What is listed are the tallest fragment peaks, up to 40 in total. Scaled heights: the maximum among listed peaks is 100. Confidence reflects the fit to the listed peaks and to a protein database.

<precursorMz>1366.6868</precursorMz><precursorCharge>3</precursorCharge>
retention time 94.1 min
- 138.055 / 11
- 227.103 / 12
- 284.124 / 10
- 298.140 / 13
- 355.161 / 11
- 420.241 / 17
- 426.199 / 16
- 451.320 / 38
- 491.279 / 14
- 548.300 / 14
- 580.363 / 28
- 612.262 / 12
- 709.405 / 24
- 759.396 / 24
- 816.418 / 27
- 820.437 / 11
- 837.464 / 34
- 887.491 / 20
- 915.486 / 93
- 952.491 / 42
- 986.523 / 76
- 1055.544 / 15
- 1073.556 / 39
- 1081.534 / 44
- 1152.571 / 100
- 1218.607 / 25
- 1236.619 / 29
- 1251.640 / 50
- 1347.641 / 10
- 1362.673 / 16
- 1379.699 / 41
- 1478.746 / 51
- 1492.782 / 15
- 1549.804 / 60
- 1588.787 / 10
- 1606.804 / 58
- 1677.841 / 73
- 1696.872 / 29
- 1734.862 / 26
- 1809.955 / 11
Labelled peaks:
451.32 → y1 +K[TMTpro]
580.36 → y2 +E
709.41 → y3 +E
837.46 → y4 +Q
952.49 → y5 +D
1081.53 → y6 +E
1152.57 → y7 +A
1251.64 → y8 +V
1379.70 → y9 +Q
1492.78 → y10 +L
1549.80 → y11 +G
1696.87 → y12 +F
1809.96 → y13 +L
420.24 → b1 +[TMTpro]-D
491.28 → b2 +A
548.30 → b3 +G
759.40 → b5 +PN
816.42 → b6 +G
915.49 → b7 +V
986.52 → b8 +A
1073.56 → b9 +S
1236.62 → b10 +Y
1478.75 → b12 +EL
1606.80 → b13 +Q
1677.84 → b14 +A
1734.86 → b15 +G
820.44 → y4-NH3
1362.67 → y9-NH3
1055.54 → b9-H2O
1218.61 → b10-H2O
1347.64 → b11-H2O
1588.79 → b13-H2O
887.49 → a7
227.10 → int(PE)
284.12 → int(GPE)
298.14 → int(PEA)
355.16 → int(AGPE)
426.20 → int(PEAQ)
Proposed peptide: [TMTpro]-DAGPNGVASYELQAGPEAQELFGLQVAEDQEEK[TMTpro] - 0.99
PTMs: a TMTpro tag on the N-terminus and a TMTpro tag on K33; Chemical formula: C166[13C]14H279N41[15N]4O63; Theoretical neutral mass: 4097.0362 Da; Precursor mass error: +0.6 ppm; Explained intensity: 98%; Cleavages seen: 26 of 32; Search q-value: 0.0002

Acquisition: In terms of species, the sample is from Rattus norvegicus. Enzyme used for proteolysis: trypsin. Source instrument: Q Exactive HF.